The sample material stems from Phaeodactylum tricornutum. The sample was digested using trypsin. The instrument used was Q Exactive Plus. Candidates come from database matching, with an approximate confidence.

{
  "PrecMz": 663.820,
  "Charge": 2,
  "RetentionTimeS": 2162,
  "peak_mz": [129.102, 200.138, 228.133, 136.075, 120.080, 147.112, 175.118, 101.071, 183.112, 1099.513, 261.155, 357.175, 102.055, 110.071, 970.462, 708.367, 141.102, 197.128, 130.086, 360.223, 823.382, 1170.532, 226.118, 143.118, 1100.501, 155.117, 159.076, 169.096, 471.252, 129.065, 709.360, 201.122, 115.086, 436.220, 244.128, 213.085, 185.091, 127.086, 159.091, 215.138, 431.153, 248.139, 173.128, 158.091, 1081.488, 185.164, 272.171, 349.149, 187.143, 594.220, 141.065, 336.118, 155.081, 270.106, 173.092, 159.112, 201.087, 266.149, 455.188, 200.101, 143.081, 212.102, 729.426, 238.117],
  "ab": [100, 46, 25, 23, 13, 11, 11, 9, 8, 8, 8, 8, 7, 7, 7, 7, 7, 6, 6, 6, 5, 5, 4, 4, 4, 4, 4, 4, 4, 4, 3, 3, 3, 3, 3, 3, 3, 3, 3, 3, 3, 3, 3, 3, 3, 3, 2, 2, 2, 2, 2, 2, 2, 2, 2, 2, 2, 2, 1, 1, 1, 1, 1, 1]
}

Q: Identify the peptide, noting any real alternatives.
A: (+57.02)-VAEFDGYQVNK
Assignment confidence: 0.85
Alternative assignments: none of these 0.15

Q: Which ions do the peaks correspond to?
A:
imm. Q 101.071
imm. E 102.055
imm. F 120.080
a1 129.102
y1-17 130.086
imm. Y 136.075
y1 147.112
int(AE-28) 173.092
a2 200.138
int(AE) 201.087
b2 228.133
y2-17 244.128
y2 261.155
int(DGY) 336.118
int(GYQ) 349.149
b3 357.175
y3 360.223
y4-17 471.252
y6 708.367
y7 823.382
y8 970.462
y9-18 1081.488
y9 1099.513
y10 1170.532

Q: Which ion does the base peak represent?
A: Ion: a1. m/z: 129.102. Corresponds to the first residue (V), charge 1+, minus CO.

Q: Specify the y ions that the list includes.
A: y1, y2, y3, y6, y7, y8, y9 and y10.